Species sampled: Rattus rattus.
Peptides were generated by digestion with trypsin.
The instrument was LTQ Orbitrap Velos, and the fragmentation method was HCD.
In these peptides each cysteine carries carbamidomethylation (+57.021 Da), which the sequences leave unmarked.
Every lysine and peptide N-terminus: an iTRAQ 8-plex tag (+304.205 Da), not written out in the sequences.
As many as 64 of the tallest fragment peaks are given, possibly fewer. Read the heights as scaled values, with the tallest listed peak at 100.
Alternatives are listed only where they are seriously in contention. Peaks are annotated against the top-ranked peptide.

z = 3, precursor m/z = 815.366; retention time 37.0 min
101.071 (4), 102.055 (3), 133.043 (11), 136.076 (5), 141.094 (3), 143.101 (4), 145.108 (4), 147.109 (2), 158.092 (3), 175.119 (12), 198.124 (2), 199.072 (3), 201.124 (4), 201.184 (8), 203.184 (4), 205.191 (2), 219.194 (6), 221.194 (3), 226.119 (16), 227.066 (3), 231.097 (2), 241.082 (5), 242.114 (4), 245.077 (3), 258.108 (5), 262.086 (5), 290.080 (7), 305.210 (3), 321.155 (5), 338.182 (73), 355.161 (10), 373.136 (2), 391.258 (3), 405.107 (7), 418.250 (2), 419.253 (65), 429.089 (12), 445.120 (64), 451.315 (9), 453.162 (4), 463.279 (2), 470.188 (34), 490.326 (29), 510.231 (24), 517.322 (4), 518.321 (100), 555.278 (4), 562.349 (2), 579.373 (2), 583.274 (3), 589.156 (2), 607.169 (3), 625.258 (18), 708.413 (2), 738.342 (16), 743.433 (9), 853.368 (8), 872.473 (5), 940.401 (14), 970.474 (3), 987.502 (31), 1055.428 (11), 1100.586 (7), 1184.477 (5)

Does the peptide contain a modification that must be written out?
No, nothing to report.

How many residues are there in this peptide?
Its length is 18 residues.

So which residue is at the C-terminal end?
Arginine, R.

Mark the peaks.
175.119 [y1+ +R] | 338.182 [y2+ +Y] | 510.231 [y4+ +GD] | 625.258 [y5+ +D] | 738.342 [y6+ +I] | 853.368 [y7+ +D] | 940.401 [y8+ +S] | 1055.428 [y9+ +D] | 1184.477 [y10+ +E] | 419.253 [b1+ +N] | 518.321 [b2+ +V] | 743.433 [b4+ +PQ] | 872.473 [b5+ +E] | 987.502 [b6+ +D] | 1100.586 [b7+ +I] | 158.092 [y1-NH3+] | 321.155 [y2-NH3+] | 970.474 [b6-NH3+] | 391.258 [a1+] | 490.326 [a2+] | 198.124 [PQ-CO internal] | 226.119 [PQ internal] | 227.066 [ED-H2O internal] | 245.077 [ED internal] | 258.108 [QE internal] | 262.086 [CE-CO internal] | 290.080 [CE internal] | 355.161 [PQE internal] | 373.136 [QED internal] | 405.107 [CED internal] | 470.188 [PQED internal] | 583.274 [PQEDI internal] | 101.071 [imm(Q)] | 102.055 [imm(E)] | 133.043 [imm(C(cam))] | 136.076 [imm(Y)] | 305.210 [tag ion]

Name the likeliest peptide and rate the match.
  NVPQEDICEDSDIDGDYR, 99%